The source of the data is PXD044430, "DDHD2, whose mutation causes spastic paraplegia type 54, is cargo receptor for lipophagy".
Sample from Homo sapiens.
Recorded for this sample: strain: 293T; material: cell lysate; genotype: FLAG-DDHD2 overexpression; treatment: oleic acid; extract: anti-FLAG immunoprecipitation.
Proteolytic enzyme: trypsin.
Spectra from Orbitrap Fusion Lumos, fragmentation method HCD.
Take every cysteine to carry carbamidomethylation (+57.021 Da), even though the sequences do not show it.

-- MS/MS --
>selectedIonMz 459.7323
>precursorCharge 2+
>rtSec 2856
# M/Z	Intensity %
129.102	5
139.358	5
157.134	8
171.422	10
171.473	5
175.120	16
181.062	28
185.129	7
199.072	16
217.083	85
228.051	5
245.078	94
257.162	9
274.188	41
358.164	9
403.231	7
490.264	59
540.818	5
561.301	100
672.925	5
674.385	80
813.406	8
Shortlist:
  DELASEVR - 0.99
Precursor error: +5.0 ppm
Matched intensity: 85%
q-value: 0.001
Source protein: Triacylglycerol hydrolase DDHD2 (DDHD2, O94830)
Residues: 104-111
Neutral mass: 917.450 Da
Stretches of unproven order: D1-E2
Identified fragments: y5+ 561.30 | b2+ 245.08 | a2+ 217.08 | y6+ 674.39 | y4+ 490.26 | y2+ 274.19 | y1+ 175.12 | b3+ 358.16 | y2-NH3+ 257.16 | internal LA-CO 157.13 | internal LA 185.13 | y3+ 403.23